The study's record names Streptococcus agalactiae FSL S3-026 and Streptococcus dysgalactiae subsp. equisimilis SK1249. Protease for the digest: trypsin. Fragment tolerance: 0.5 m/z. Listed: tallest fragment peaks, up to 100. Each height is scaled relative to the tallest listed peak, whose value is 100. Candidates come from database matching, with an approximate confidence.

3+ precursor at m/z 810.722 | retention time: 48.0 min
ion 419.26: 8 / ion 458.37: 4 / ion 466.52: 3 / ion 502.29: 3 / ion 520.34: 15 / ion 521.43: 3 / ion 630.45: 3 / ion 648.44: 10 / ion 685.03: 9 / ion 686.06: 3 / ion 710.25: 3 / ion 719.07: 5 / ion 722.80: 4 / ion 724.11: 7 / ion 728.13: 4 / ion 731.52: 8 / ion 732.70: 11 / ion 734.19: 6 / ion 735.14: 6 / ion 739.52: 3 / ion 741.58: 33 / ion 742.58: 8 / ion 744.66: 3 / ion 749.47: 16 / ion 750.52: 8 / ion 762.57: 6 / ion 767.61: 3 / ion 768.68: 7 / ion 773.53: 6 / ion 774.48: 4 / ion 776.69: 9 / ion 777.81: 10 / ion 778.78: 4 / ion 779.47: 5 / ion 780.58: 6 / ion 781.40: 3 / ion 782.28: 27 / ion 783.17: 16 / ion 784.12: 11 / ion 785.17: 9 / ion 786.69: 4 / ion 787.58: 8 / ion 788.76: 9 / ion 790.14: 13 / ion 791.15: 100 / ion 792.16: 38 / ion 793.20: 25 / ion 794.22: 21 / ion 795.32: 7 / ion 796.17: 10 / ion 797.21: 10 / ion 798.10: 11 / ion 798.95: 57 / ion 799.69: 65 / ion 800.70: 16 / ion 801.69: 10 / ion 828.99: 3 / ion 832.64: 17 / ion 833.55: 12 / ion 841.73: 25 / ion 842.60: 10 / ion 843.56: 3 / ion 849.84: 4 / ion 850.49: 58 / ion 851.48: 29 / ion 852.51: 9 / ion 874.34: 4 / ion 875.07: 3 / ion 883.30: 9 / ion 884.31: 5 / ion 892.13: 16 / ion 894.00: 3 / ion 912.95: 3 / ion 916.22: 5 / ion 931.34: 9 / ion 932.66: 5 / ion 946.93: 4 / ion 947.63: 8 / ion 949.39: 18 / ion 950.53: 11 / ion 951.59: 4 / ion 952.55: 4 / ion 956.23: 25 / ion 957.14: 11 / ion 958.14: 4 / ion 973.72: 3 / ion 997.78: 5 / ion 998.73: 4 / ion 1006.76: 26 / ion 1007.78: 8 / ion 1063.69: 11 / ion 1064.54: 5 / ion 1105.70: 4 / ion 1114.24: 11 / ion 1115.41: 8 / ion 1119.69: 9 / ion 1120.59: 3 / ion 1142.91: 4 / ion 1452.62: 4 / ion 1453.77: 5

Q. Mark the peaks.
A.
- 419.26: y4
- 520.34: y5 +T
- 648.44: y6 +Q
- 749.47: y7 +T
- 850.49: y8 +T
- 949.39: y9 +V
- 458.37: b4
- 685.03: b12(2+)
- 741.58: b13(2+) +L
- 791.15: b14(2+) +V
- 892.13: b16(2+) +TT
- 956.23: b17(2+) +Q
- 1006.76: b18(2+) +T
- 1063.69: b19(2+) +N
- 1114.24: b20(2+) +T
- 502.29: y5-H2O
- 630.45: y6-H2O
- 731.52: b7 or y7-H2O
- 841.73: b15(2+) or y15-H2O(2+)
- 521.43: y5 iso1
- 750.52: y7 iso1
- 851.48: y8 iso1
- 950.53: y9 iso1

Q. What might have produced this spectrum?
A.
  KSLEASDNM[+15.9949]FNDLVTTQTNTGK (prob. 99%)

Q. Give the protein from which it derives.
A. Type VII secretion system accessory factor EsaA (esaA, A0A7G7HL60, Streptococcus agalactiae), residues 226 to 247 (other genes whose proteins hold it: 3).